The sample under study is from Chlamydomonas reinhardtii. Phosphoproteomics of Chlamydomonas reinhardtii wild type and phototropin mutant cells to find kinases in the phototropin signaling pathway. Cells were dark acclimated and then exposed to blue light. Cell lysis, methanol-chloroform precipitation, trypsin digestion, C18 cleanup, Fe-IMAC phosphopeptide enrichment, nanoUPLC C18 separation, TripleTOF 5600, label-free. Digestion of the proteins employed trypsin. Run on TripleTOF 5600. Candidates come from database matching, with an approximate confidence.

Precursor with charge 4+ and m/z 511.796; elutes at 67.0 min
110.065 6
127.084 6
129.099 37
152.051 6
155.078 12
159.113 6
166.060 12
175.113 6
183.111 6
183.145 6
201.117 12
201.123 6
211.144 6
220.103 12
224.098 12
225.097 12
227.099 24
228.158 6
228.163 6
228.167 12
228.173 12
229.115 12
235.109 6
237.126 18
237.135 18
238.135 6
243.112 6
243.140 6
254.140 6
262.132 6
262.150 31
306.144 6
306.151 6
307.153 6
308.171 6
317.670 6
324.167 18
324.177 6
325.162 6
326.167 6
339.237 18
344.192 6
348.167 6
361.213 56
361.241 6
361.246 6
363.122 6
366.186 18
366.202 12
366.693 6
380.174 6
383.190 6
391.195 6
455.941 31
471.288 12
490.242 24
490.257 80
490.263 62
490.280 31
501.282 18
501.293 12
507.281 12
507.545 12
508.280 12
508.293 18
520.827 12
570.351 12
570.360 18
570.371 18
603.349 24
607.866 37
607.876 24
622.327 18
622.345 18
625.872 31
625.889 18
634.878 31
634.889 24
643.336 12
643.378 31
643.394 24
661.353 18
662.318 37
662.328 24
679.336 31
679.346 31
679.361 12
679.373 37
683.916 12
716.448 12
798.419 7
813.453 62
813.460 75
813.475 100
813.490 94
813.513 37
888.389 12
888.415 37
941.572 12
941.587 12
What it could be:
1. VHSLANGPEVVKPLLEVSR	near certain
Mods: none; Chemical formula: C91H154N26O27; Monoisotopic mass: 2043.1477 Da; Share of listed intensity explained: 37%; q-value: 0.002; Protein's organism: Chlamydomonas reinhardtii; Precursor neutral mass: 2043.155 Da; Cleavage: one end was not made by the enzyme
Peaks accounted for:
813.490	y7
490.263	y4
361.213	y3
888.415	b9-NH3
262.150	y2
455.941	y12³⁺
490.280	b5-H2O
625.872	y11-H2O²⁺
634.878	y11²⁺
679.346	b7
603.349	y5
662.328	b7-NH3
237.126	y4-NH3²⁺
237.135	b2
324.167	b3
339.237	int(KPL)
508.293	b5
570.360	y10²⁺
622.327	b6
661.353	b7-H2O
471.288	y8²⁺
507.545	p-NH3⁴⁺
520.827	y9²⁺
941.572	y8
110.065	b2-H2O²⁺
306.151	b3-H2O
344.192	y3-NH3
383.190	int(GPEV)